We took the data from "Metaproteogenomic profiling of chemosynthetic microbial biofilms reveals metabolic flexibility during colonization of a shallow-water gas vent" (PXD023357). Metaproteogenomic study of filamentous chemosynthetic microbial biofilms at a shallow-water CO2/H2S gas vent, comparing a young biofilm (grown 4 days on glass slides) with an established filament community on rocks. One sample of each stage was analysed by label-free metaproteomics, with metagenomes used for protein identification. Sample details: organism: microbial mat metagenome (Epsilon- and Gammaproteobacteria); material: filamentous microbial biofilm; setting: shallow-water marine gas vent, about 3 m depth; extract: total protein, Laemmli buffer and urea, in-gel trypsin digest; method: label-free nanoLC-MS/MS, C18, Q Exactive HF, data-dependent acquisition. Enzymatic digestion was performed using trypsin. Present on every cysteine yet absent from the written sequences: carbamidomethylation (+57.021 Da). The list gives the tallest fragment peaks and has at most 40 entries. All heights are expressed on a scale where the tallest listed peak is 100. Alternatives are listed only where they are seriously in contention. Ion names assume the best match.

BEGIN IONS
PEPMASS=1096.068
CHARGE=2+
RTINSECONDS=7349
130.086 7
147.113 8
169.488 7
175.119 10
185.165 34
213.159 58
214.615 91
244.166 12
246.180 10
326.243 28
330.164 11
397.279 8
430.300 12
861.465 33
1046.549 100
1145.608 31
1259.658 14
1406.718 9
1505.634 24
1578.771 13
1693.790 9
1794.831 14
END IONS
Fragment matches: 147.113 (y1 +K), 246.180 (y2 +V), 430.300 (y4 +AL), 861.465 (y8), 1046.549 (y10 +GQ), 1145.608 (y11 +V), 1259.658 (y12 +N), 1406.718 (y13 +F), 1578.771 (y15 +GD), 1693.790 (y16 +D), 1794.831 (y17 +T), 213.159 (b2 +VI), 326.243 (b3 +L), 397.279 (b4 +A), 130.086 (y1-NH3), 185.165 (a2)
Assignment: VILATDGDFNVGQSSQEALVK
ID confidence: 99%
Theoretical neutral mass: 2190.1168 Da; Explained intensity: 71%; Cleavages seen: 13 of 20; Residues whose order the peaks leave open: V1-I2, G7-D8, G12-Q13, S14-E17, A18-L19